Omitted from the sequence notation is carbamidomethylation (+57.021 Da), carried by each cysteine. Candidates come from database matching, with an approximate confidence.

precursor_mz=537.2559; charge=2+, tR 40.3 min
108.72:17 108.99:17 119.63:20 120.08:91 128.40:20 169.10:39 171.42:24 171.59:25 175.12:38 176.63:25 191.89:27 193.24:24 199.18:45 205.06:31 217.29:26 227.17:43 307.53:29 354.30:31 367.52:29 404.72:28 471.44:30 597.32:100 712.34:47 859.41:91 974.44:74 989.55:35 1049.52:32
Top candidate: VDFDFFQR
Confidence in the match: confident
Formula: C51H68N12O14
Calculated monoisotopic mass: 1072.4978 Da
Mass error: -0.5 ppm
Matched intensity: 42%
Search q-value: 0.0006
From protein: Pectin or pectate lyase-like protein Polysaccharide lyase family 1 (Fjoh_4098, A5FCG0)
Location: 34-41
Measured neutral mass: 1072.497 Da
Identified fragments:
m/z 175.12: y1
m/z 597.32: y4
m/z 712.34: y5
m/z 859.41: y6
m/z 974.44: y7
m/z 120.08: F immonium

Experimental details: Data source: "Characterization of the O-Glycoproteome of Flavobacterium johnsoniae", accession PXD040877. The sample was taken from Flavobacterium johnsoniae UW101. Sample details: strain: UW101; extract: SDS-PAGE gel bands, trypsin digest. For digestion, trypsin was used. Instrument = Orbitrap Fusion Lumos.